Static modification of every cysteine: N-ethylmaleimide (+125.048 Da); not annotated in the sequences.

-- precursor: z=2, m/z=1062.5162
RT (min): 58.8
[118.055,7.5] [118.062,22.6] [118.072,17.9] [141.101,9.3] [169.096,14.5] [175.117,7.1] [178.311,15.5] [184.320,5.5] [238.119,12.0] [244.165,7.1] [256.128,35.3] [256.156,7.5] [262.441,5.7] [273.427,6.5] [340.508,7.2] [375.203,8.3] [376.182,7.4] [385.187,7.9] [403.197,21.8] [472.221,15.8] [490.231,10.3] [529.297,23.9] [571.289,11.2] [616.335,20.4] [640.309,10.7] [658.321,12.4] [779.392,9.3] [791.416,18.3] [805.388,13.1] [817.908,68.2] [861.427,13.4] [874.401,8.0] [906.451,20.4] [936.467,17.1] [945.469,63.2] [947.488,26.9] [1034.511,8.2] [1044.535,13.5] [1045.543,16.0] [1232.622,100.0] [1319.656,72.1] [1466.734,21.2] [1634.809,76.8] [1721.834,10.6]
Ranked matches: {"FSPASPAFSPTSPAYSPTSPK": "firm"}
Formula: C98H142N22O31 | Calculated monoisotopic mass: 2123.0211 Da | Precursor mass error: -1.5 ppm | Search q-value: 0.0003 | Observed mass: 2123.018 Da
Fragment matches: 141.101 = int(PA-CO), 169.096 = int(PA), 238.119 = int(SPA-H2O), 244.165 = y2, 256.128 = int(SPA), 375.203 = a4, 385.187 = b4-H2O, 403.197 = b4, 472.221 = b5-H2O, 490.231 = b5, 529.297 = y5, 571.289 = int(PASPAF), 616.335 = y6, 640.309 = b7-H2O, 658.321 = b7, 779.392 = y7, 805.388 = b8, 817.908 = y16²⁺, 861.427 = y17²⁺, 874.401 = b9-H2O, 936.467 = y19-H2O²⁺, 945.469 = y19²⁺, 947.488 = y9, 1034.511 = y10, 1232.622 = y12, 1319.656 = y13, 1466.734 = y14, 1634.809 = y16, 1721.834 = y17

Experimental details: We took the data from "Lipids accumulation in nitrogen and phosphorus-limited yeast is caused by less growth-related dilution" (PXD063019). Species listed for the study: Yarrowia lipolytica and Rhodotorula toruloides. The sample: strain: IFO0880; material: cells; method: label-free data-dependent acquisition, Orbitrap Fusion Lumos. The digestion used trypsin. MS/MS fragmentation: HCD.